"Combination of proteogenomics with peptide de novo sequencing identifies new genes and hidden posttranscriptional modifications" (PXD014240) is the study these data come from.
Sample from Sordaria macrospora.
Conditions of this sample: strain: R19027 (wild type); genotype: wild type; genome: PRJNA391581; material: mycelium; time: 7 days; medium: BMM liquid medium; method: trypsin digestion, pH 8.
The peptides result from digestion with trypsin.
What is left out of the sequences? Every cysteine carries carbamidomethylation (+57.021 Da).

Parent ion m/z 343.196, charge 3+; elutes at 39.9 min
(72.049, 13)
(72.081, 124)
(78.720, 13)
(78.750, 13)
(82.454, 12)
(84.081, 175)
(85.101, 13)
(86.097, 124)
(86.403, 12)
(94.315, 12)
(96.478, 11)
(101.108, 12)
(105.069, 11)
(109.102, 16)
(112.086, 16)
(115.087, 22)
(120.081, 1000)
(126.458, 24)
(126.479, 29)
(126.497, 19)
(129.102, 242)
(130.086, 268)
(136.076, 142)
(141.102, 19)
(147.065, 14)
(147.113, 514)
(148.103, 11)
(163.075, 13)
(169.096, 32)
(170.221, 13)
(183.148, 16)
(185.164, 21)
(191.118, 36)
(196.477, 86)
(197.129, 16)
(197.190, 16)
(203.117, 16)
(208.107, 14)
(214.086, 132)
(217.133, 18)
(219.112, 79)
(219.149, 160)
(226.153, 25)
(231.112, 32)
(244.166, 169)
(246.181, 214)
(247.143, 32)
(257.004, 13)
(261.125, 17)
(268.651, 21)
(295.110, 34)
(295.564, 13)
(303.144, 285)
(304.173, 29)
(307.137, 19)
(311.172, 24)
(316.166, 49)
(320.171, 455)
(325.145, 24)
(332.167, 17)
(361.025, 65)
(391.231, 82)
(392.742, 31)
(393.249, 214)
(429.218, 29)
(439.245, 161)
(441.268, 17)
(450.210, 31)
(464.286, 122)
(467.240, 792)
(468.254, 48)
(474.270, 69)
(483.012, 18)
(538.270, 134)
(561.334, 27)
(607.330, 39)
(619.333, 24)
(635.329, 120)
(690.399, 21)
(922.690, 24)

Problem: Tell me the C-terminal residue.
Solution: Lysine, K.

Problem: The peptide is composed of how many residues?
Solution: Residues: 8.

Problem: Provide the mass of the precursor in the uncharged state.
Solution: 1026.566 Da; that is (m/z − 1.00728) times 3.

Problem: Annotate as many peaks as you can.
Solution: 147.113 y1 +K; 246.181 y2 +V; 393.249 y3 +F; 197.129 y3^2+; 464.286 y4 +A; 561.334 y5 +P; 320.171 b2 +YR; 467.240 b3 +F; 635.329 b5 +PA; 129.102 y1-18; 130.086 y1-17; 303.144 b2-17; 450.210 b3-17; 439.245 a3; 607.330 a5; 141.102 internal PA-28; 169.096 internal PA; 191.118 internal AF-28; 219.112 internal AF; 219.149 internal FV-28; 247.143 internal FV; 316.166 internal FPA; 72.081 V immonium; 84.081 K-17 immonium; 101.108 K immonium; 112.086 R-17 immonium; 120.081 F immonium; 136.076 Y immonium

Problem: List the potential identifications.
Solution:
1) YRFPAFVK: firm, 99%